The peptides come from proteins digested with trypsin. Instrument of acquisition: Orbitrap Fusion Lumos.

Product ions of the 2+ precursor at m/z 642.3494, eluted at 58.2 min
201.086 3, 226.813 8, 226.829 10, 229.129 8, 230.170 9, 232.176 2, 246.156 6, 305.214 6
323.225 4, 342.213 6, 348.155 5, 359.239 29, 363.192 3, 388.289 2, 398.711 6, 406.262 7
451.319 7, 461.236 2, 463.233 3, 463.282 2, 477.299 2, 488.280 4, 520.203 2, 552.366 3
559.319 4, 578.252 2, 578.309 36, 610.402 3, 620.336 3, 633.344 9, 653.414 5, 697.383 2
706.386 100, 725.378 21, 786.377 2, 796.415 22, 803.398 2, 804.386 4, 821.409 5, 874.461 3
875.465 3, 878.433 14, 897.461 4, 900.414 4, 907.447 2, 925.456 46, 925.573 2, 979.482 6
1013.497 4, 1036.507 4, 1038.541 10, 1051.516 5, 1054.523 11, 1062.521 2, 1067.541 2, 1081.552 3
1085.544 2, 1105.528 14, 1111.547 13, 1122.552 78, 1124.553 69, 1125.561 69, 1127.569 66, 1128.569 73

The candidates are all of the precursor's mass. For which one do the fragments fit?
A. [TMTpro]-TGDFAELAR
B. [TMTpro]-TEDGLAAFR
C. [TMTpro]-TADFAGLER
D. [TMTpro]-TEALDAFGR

[TMTpro]-TGDFAELAR, option A. Tally of matched b and y ions: 14 for A, 2 for B, 3 for C and 2 for D.

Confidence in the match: 99%
Interpreted peaks: y2-NH3 (229.129); y2 (246.156); cleaved tag (305.214); y3-NH3 (342.213); internal-FAE (348.155); y3 (359.239); b1 (406.262); internal-FAEL (461.236); b2 (463.282); y4 (488.280); y5 (559.319); b3 (578.309); precursor-H2O++ (633.344); a4 (697.383); y6 (706.386); b4 (725.378); b5 (796.415); y7-H2O (803.398); y7-NH3 (804.386); y7 (821.409); y8 (878.433); a6 (897.461); b6-H2O (907.447); b6 (925.456); b7 (1038.541)